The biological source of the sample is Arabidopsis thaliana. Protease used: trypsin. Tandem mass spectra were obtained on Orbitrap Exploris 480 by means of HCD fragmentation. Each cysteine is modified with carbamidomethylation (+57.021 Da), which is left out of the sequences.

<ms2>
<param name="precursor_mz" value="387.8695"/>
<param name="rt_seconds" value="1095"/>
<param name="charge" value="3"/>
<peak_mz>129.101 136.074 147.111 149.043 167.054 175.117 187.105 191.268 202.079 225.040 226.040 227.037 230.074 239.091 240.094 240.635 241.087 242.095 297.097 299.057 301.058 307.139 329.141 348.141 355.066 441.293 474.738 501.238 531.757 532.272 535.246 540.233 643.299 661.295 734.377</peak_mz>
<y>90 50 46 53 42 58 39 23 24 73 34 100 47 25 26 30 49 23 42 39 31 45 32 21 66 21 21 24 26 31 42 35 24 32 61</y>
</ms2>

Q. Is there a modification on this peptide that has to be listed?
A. Modifications to report: none.

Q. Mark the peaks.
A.
- 147.111: y1
- 307.139: y2
- 535.246: y4
- 734.377: y6
- 474.738: y8++
- 531.757: y9++
- 329.141: b3
- 129.101: y1-H2O

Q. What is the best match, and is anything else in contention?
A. VNDVAKDICK 0.99

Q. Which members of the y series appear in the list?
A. y1, y2, y4, y6, y8 and y9.

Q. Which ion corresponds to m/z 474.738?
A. mz=474.738; ion=y8++; description=the last 8 residues (DVAKDICK), charge 2+

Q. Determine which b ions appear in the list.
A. b3.